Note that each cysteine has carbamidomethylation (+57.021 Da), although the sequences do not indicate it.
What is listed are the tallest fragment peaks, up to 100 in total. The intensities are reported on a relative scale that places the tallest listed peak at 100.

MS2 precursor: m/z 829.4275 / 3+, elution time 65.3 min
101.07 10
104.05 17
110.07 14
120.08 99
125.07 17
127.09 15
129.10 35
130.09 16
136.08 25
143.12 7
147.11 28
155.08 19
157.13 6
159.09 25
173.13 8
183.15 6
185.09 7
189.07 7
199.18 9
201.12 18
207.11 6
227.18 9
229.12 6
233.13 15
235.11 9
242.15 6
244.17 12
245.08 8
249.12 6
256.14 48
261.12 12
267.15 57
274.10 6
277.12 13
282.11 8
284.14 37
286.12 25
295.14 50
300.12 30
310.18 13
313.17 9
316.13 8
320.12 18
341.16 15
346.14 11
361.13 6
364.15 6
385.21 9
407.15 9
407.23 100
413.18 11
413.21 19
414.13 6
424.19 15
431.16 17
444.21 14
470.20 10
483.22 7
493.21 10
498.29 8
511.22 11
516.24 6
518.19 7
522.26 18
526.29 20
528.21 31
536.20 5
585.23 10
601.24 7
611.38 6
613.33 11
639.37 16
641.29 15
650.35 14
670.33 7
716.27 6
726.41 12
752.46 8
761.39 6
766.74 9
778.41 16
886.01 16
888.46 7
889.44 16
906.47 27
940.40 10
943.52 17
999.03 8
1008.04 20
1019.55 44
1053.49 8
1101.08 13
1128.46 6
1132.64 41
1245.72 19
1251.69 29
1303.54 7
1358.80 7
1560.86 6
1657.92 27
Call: MGPWEDIPSDLLLLQQKDPYK - near certain, 99%
Modifications: none
Chemical formula: C114H176N26O34S
Error: +1.8 ppm
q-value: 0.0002
Ions assigned: 407.23 = y3, 1019.55 = y8, 1132.64 = y9, 129.10 = y1-H2O, 528.21 = internal-PWED, 300.12 = internal-PSD, 147.11 = y1, 906.47 = y7, 1657.92 = y14, 286.12 = b3, 136.08 = imm(Y), 159.09 = imm(W), 1008.04 = y17++, 526.29 = internal-PSDLL, 1245.72 = y10, 522.26 = y4, 104.05 = imm(M), 943.52 = y16++, 431.16 = internal-WED, 639.37 = internal-PSDLLL, 130.09 = y1-NH3, 889.44 = y7-NH3, 886.01 = y15++, 778.41 = y6, 341.16 = internal-GPW, 641.29 = internal-PWEDI, 650.35 = y5, 1101.08 = y18++, 310.18 = y2, 413.18 = internal-PWE, 101.07 = imm(Q), 470.20 = internal-GPWE, 766.74 = y19+++, 282.11 = internal-PSD-H2O, 999.03 = y17-H2O++, 601.24 = b5, 189.07 = b2, 1358.80 = y11, 888.46 = y7-H2O, 1560.86 = y13, 716.27 = b6, 761.39 = y6-NH3, 1128.46 = b10

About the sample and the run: The proteins were cleaved with trypsin. Measurements were performed with Q Exactive HF-X as the instrument.